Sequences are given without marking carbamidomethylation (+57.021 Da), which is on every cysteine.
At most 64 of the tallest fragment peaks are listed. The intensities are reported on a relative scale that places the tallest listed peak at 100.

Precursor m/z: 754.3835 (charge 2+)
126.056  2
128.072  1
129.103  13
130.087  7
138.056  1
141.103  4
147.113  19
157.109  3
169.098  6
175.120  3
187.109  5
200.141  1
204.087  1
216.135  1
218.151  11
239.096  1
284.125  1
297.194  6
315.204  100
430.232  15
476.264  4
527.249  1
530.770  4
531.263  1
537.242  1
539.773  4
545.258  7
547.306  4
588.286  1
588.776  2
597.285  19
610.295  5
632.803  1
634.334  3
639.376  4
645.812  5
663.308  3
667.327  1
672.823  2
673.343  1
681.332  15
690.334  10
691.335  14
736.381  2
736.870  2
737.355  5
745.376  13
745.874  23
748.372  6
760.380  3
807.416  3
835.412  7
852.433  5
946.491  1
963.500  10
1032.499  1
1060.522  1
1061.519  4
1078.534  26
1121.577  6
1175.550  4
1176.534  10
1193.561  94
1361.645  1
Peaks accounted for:
mz,ion
315.204,y_3
1193.561,b_11
1078.534,b_10
745.874,parent-NH3++
147.113,y_1
597.285,b_11++
681.332,b_13++
430.232,y_4
129.103,y_1-H2O
745.376,parent-H2O++
218.151,y_2
1176.534,b_11-NH3
963.500,b_9
545.258,y_5
130.087,y_1-NH3
835.412,b_8
169.098,internal PA
748.372,b_7
297.194,y_3-H2O
645.812,b_12++
141.103,internal PA-CO
539.773,b_10++
1175.550,b_11-H2O
476.264,b_4
547.306,b_5
530.770,b_10-H2O++
1061.519,b_10-NH3
634.334,b_6
807.416,a_8
760.380,y_7
588.776,b_11-NH3++
672.823,b_13-NH3++
588.286,b_11-H2O++
667.327,y_13-H2O++
1060.522,b_10-H2O
1032.499,y_10
1361.645,b_13
527.249,y_5-H2O
200.141,y_2-H2O
284.125,internal DPA
946.491,b_9-NH3
216.135,internal SK
531.263,b_10-NH3++
Sequence: RGYVASNSKDDPAK [high, 99%]
Modifications: none; Formula: C63H102N20O23; Calculated mass: 1506.7427 Da; Precursor error: +6.5 ppm; Intensity explained: 86%; Backbone bonds with an ion: 10 of 13; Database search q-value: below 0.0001; Residues the ladder does not order: R1-V4

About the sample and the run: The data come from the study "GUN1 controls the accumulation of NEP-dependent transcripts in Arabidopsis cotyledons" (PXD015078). organism=Arabidopsis thaliana. The protein sample was treated with trypsin for digestion. Data were collected on Q Exactive.